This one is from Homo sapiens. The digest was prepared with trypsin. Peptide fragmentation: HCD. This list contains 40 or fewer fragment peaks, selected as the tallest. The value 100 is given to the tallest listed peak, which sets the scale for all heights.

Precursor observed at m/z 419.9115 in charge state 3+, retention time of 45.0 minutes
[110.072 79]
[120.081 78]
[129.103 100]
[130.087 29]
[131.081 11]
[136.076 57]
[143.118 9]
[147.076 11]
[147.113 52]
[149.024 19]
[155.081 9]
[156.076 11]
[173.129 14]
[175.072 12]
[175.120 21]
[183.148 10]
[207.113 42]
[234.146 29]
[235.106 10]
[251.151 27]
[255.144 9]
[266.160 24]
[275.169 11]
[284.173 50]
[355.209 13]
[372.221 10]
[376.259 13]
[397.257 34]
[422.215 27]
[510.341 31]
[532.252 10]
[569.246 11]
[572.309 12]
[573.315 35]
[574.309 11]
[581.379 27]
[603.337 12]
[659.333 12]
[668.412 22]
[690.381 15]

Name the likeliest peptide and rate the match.
KLSSSSSALLHK (very strong)

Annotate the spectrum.
129.103 [y1-H2O], 110.072 [imm(H)], 147.113 [y1], 284.173 [y2], 397.257 [y3], 510.341 [y4], 130.087 [y1-NH3], 581.379 [y5], 266.160 [y2-H2O], 668.412 [y6], 572.309 [b6-H2O], 659.333 [b7-H2O]

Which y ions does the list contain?
y1, y2, y3, y4, y5 and y6.

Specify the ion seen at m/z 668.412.
mz=668.412; ion=y6; description=the last 6 residues (SALLHK), charge 1+

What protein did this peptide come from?
1-phosphatidylinositol 4,5-bisphosphate phosphodiesterase eta-1 (PLCH1, Q4KWH8), residues 1024 to 1035.

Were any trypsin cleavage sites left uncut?
No cut occurred after K1, so the count is 1.